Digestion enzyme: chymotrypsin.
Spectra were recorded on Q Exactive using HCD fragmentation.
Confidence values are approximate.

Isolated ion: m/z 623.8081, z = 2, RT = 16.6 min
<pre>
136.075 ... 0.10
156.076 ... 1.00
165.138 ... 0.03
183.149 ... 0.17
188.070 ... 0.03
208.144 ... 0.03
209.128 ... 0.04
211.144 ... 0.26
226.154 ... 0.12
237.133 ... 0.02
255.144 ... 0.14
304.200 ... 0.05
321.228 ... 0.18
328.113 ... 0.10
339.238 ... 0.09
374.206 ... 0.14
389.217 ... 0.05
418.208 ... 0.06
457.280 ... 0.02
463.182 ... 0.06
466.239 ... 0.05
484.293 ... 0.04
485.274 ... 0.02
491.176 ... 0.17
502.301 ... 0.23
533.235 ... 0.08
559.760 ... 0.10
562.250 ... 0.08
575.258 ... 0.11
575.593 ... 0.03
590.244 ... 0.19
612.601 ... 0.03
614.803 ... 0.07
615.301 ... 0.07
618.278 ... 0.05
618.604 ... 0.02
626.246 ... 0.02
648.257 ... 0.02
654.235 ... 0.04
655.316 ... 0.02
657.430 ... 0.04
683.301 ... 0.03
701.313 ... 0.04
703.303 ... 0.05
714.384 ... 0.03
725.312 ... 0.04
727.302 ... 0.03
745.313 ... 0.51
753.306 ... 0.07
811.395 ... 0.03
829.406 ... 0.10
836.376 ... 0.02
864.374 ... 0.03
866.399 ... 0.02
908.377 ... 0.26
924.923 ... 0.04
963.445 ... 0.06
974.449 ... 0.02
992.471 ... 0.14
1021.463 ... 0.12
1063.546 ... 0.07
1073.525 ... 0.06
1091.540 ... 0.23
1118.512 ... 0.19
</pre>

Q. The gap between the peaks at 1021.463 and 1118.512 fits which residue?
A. The match is proline (P): gap 97.049, residue mass 97.053.

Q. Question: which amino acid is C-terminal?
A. Residue: histidine (H).

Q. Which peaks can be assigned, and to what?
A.
* 156.076 = y(1) +H
* 255.144 = y(2) +V
* 418.208 = y(3) +Y
* 533.235 = y(4) +D
* 648.257 = y(5) +D
* 745.313 = y(6) +P
* 908.377 = y(7) +Y
* 1021.463 = y(8) +L
* 1118.512 = y(9) +P
* 559.760 = y(9)++
* 226.154 = b(2) +KP
* 339.238 = b(3) +L
* 502.301 = b(4) +Y
* 714.384 = b(6) +PD
* 829.406 = b(7) +D
* 992.471 = b(8) +Y
* 1091.540 = b(9) +V
* 237.133 = y(2)-H2O
* 727.302 = y(6)-H2O
* 208.144 = b(2)-H2O
* 209.128 = b(2)-NH3
* 321.228 = b(3)-H2O
* 484.293 = b(4)-H2O
* 485.274 = b(4)-NH3
* 811.395 = b(7)-H2O
* 1073.525 = b(9)-H2O
* 1063.546 = a(9)
* 614.803 = precursor-H2O++
* 183.149 = int(PL-CO)
* 211.144 = int(PL)
* 328.113 = int(PDD)
* 374.206 = int(PLY)
* 491.176 = int(YPDD)
* 590.244 = int(PDDYV)
* 701.313 = int(PLYPDD)
* 136.075 = imm Y
* 615.301 = precursor-H2O++ iso1

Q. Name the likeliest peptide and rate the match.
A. KPLYPDDYVH
Conf.: high
Other candidates: none

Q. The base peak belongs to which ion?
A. m/z 156.076 corresponds to y(1), i.e. the last residue (H), charge 1+.

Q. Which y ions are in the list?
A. y1, y2, y3, y4, y5, y6, y7, y8 and y9.

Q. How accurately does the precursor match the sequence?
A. The error is -1.1 ppm, given a calculated m/z of 623.8088.